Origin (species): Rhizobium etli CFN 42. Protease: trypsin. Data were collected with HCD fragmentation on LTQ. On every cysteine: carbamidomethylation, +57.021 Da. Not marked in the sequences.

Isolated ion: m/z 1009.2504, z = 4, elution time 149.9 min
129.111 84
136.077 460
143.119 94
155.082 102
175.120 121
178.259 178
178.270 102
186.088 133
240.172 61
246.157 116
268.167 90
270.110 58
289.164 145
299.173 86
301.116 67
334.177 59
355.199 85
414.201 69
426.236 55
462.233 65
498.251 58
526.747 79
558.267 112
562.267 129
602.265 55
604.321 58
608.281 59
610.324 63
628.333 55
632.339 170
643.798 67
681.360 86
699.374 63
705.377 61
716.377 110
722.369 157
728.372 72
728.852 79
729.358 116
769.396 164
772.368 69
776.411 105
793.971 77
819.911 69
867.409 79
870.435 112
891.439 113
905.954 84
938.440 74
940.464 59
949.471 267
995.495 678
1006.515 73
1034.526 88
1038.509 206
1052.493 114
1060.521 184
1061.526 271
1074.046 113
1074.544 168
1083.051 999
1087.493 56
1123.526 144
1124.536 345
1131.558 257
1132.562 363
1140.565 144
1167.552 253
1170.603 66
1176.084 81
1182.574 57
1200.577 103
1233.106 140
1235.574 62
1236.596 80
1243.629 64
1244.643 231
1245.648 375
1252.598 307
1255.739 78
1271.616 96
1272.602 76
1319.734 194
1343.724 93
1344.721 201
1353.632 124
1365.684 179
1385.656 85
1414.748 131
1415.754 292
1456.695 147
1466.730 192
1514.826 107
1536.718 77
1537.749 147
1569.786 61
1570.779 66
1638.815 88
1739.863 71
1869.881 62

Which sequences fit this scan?
1. GIYPEGMHTTIANALNADPGISATTATLQEPEHGLSEAR | 0.99

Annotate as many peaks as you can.
mz,ion
1083.051,y21²⁺
995.495,y9
136.077,imm Y
1124.536,y10
1252.598,y11
949.471,y18²⁺
1131.558,y22-H2O²⁺
1466.730,y13
1060.521,b21-NH3²⁺
1365.684,y12
632.339,y6
1074.544,y21-NH3²⁺
769.396,y7
722.369,y21³⁺
1456.695,b14
1140.565,y22²⁺
1233.106,y24²⁺
186.088,int(AN)
175.120,y1
729.358,b14²⁺ isotope
246.157,y2
1074.046,y21-H2O²⁺
870.435,y16²⁺
1200.577,b11
155.082,int(PG)
1271.616,b12
143.119,a2
268.167,int(PGI)
1034.526,y20²⁺
1638.815,y15
299.173,int(IAN)
355.199,int(PGIS)
1385.656,b13
905.954,y17²⁺
1176.084,y23²⁺
728.852,b14²⁺
1739.863,y16
414.201,int(LNAD)
819.911,y15²⁺
301.116,int(NAD)
1570.779,b15 isotope
462.233,y4
1869.881,b18
1235.574,y11-NH3
1569.786,b15
940.464,y18-H2O²⁺
334.177,b3
498.251,y9²⁺
270.110,int(DPG)
1182.574,b11-H2O
1087.493,b10
426.236,int(PGISA)

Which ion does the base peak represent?
m/z 1083.051 corresponds to y21²⁺, i.e. the last 21 residues (PGISATTATLQEPEHGLSEAR), charge 2+.

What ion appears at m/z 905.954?
You are looking at y17²⁺ at m/z 905.954, which corresponds to the last 17 residues (ATTATLQEPEHGLSEAR), charge 2+.